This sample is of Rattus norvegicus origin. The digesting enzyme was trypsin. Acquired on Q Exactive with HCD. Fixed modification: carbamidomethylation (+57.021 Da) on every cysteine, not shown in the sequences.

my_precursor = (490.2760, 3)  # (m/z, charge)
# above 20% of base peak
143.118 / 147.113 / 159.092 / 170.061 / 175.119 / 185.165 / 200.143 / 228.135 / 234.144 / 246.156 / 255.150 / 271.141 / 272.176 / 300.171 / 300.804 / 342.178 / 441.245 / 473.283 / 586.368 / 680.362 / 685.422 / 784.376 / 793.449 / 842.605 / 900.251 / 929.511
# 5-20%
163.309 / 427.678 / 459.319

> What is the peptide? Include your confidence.
VAAQAVEDVLNIAR 99%

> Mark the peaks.
175.119: y1; 246.156: y2; 473.283: y4; 586.368: y5; 929.511: y8; 441.245: b5; 784.376: b8; 143.118: a2; 271.141: internal AAQ; 342.178: internal AAQA